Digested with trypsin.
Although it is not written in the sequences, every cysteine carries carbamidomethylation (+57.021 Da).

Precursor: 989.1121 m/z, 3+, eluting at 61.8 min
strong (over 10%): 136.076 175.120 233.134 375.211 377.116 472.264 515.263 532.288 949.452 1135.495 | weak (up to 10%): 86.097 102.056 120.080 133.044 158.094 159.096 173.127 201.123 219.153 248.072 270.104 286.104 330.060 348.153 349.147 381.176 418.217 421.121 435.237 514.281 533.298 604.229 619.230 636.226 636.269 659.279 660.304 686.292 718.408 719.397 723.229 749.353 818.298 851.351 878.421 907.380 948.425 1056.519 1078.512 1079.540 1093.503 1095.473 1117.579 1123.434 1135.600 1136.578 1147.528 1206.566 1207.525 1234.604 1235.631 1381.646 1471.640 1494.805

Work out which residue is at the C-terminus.
Residue: arginine (R).

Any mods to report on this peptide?
No modifications to list.

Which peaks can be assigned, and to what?
175.120 y1 +R
435.237 y3 +PY
532.288 y4 +P
718.408 y6 +SV
878.421 y7 +C
949.452 y8 +A
1078.512 y9 +E
1135.495 y10 +G
1234.604 y11 +V
1381.646 y12 +F
1494.805 y13 +L
248.072 b2 +SC
377.116 b3 +E
636.226 b5 +MQ
723.229 b6 +S
907.380 b8 +LA
1123.434 b10 +TD
1471.640 b13 +YNA
158.094 y1-17
418.217 y3-17
514.281 y4-18
515.263 y4-17
1056.519 y19-18(2+)
818.298 b7-18
173.127 int SL-28
201.123 int SL
349.147 int YNA
421.121 int CEM
86.097 Imm-L/I
102.056 Imm-E
120.080 Imm-F
133.044 Imm-C(cam)
136.076 Imm-Y
533.298 y4 iso1

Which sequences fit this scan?
SCEMQSLATDYNALFVGEACSVPPYR
Match probability: 99%

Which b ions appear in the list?
b2, b3, b5, b6, b8, b10 and b13.

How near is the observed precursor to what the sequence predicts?
The expected m/z is 989.1103, making the error +1.8 ppm.

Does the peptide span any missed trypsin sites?
Zero missed sites.